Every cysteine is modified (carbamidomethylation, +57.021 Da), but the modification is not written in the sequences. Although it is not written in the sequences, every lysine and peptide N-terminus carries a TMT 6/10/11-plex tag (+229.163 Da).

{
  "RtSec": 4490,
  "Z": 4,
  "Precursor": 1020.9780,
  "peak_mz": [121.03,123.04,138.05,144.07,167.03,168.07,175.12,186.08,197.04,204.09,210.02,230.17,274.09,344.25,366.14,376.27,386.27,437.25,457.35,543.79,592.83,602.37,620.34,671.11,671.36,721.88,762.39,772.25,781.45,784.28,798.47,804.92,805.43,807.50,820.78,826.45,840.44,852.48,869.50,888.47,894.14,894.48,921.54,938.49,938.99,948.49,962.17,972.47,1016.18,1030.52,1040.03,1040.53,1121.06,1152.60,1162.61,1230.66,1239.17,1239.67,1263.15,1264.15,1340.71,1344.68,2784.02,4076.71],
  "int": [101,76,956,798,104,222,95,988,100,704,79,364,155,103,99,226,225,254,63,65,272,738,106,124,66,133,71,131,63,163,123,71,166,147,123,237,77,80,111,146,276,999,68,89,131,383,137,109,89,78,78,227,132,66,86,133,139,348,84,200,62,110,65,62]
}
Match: RVPSEAPPTEVPDRDPEK, carrying O-linked sugar of composition HexNAc2Hex2NeuAc3 (+1603.551 Da) at an undetermined site (prob. 90%)
Ions assigned:
376.27  y_1
602.37  y_3
437.25  y_5(2+)
592.83  y_8(2+)
804.92  y_12(2+)
840.44  y_13(2+)
386.27  b_1
798.47  b_5
869.50  b_6
938.49  b_15(2+)
781.45  b_5-17
852.48  b_6-17
457.35  a_2
138.05  HexNAc fragment
144.07  HexNAc fragment
168.07  HexNAc-2H2O
186.08  HexNAc-H2O
204.09  HexNAc
274.09  NeuAc-H2O
366.14  HexHexNAc
826.45  Y0(3+)
894.14  Y1(3+)
1239.17  Y0(2+)
1340.71  Y1(2+)
230.17  whole tag
938.99  b_15(2+) M+1
1239.67  Y0(2+) M+1

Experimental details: Sample: Homo sapiens. Recorded for this sample: strain: KKU-055; material: biliary tract cancer cells; extract: whole proteome. Cleaved with trypsin. The instrument used was Q Exactive.